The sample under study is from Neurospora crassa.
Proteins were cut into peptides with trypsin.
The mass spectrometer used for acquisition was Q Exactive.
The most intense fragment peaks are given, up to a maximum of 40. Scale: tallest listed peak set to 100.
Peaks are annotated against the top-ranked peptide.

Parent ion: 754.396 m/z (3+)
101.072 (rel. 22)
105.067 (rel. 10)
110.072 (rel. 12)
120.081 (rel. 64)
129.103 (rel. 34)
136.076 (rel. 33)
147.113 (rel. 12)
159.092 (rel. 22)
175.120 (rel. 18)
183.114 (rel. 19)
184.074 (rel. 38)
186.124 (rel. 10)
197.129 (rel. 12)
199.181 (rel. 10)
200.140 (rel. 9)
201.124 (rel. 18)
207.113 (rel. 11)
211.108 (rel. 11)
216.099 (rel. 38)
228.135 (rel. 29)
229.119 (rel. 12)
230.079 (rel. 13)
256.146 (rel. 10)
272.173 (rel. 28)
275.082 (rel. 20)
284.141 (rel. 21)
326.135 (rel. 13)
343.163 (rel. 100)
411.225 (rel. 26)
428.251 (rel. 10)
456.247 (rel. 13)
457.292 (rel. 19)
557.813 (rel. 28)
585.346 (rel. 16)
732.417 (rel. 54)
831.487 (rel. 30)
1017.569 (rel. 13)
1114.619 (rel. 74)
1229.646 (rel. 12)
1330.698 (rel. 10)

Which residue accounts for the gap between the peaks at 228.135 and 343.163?
A gap of 115.028 fits aspartate (D), residue mass 115.027.

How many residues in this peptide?
Length: 19 residues.

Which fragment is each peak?
175.120: y1 +R; 272.173: y2 +P; 457.292: y4 +GK; 585.346: y5 +Q; 732.417: y6 +F; 831.487: y7 +V; 1017.569: y8 +W; 1114.619: y9 +P; 557.813: y9²⁺; 1229.646: y10 +D; 1330.698: y11 +T; 228.135: b2 +LN; 343.163: b3 +D; 456.247: b4 +L; 211.108: b2-NH3; 326.135: b3-NH3; 200.140: a2; 428.251: a4; 183.114: int LS-H2O; 186.124: int GK; 201.124: int LS; 216.099: int SQ; 229.119: int DL; 230.079: int ND; 256.146: int PW-CO; 284.141: int PW; 101.072: immonium Q; 120.081: immonium F; 159.092: immonium W

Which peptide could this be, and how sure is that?
LNDLLSQFTDPWVFQGKPR
Reliability: very high, 99%
Other candidates: none close

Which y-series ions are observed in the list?
y1, y2, y4, y5, y6, y7, y8, y9, y10 and y11.